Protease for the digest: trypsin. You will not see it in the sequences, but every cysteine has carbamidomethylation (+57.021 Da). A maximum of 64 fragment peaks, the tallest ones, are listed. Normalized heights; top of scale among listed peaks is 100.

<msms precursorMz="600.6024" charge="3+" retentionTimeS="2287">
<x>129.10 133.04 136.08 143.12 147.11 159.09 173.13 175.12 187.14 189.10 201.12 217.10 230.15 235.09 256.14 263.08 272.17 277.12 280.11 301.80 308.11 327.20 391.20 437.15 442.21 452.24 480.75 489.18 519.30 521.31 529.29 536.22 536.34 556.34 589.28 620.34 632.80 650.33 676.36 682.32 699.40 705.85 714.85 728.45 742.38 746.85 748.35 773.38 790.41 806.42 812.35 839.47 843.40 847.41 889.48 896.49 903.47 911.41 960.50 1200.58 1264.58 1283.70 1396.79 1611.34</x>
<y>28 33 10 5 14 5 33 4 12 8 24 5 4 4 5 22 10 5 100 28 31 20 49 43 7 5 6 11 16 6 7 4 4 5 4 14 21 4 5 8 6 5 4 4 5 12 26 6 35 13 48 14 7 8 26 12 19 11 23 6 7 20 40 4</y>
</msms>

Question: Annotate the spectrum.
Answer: 147.11: y(1), 391.20: y(3), 519.30: y(4), 620.34: y(5), 806.42: y(6), 903.47: y(7), 452.24: y(7)^2+, 960.50: y(8), 480.75: y(8)^2+, 589.28: y(10)^2+, 1264.58: y(11), 632.80: y(11)^2+, 682.32: y(12)^2+, 746.85: y(13)^2+, 308.11: b(2), 437.15: b(3), 536.22: b(4), 129.10: y(1)-H2O, 277.12: y(2)-NH3, 327.20: y(3)-CH4SO, 556.34: y(5)-CH4SO, 839.47: y(7)-CH4SO, 1200.58: y(11)-CH4SO, 650.33: y(12)-CH4SO^2+, 714.85: y(13)-CH4SO^2+, 133.04: a(1), 280.11: a(2), 442.21: int. GPWT, 159.09: imm. W

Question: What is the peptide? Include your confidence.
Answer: {"CFEVSGCGPWTKPM(ox)K": "near certain"}
Apparently also in the isolation window: KTGLEFNVVSSNTM(ox)EK (3+), giving 230.15: b(2), 676.36: b(6), 790.41: b(7), 812.35: y(7), 889.48: b(8)